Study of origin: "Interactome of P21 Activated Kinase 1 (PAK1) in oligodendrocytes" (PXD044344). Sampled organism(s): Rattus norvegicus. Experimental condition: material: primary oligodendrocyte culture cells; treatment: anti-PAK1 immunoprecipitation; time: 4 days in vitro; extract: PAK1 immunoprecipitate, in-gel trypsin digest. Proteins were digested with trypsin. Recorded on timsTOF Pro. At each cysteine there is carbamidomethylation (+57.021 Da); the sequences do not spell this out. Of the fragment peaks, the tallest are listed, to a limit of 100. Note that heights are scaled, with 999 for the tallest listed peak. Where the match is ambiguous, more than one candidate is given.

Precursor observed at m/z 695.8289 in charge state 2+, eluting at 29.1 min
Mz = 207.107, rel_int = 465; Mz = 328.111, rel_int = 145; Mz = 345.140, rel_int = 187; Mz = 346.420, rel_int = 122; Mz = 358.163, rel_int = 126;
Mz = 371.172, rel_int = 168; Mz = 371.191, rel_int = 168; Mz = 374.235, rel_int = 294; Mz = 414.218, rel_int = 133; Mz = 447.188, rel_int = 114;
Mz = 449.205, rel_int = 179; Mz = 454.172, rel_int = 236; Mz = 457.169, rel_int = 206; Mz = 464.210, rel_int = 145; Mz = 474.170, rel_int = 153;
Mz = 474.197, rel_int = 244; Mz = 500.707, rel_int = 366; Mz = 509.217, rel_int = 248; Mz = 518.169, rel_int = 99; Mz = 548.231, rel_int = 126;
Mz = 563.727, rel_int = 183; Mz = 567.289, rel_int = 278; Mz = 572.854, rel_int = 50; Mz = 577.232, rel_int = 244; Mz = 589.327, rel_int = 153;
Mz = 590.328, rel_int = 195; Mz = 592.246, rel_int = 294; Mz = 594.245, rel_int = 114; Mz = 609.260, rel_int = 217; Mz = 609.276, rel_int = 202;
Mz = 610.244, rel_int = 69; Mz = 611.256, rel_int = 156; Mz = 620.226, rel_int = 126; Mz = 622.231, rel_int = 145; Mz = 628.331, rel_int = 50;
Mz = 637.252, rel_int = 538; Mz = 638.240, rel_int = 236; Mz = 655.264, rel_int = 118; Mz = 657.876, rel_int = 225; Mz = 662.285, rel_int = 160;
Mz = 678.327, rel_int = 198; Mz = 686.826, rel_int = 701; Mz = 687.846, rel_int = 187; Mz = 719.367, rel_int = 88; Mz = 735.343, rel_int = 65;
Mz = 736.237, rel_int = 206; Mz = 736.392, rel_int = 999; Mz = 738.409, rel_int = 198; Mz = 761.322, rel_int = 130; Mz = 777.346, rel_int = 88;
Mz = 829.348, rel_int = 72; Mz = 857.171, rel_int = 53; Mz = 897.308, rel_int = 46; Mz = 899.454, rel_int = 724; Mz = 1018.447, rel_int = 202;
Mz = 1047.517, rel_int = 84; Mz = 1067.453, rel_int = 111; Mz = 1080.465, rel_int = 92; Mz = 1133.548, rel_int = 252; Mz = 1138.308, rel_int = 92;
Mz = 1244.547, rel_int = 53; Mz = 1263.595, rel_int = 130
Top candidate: QESFYFSQNIK (confidence 0.99)
Monoisotopic mass: 1389.6565 Da
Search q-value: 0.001
Protein: DCC-interacting protein 13-beta (Appl2, B4F779)
Position in protein: 408-418
Protein's organism: Rattus norvegicus
Measured neutral mass: 1389.643 Da
Residues the ladder does not order: Q1-E2, S7-Q8, N9-I10
Peaks accounted for:
328.111: b3-NH3
345.140: b3
374.235: y3
474.197: b4-H2O
567.289: y9^2+
589.327: y5
637.252: b5-H2O
638.240: b5-NH3
655.264: b5
686.826: parent-H2O^2+
719.367: y6-NH3
736.392: y6
899.454: y7
1133.548: y9
1244.547: b10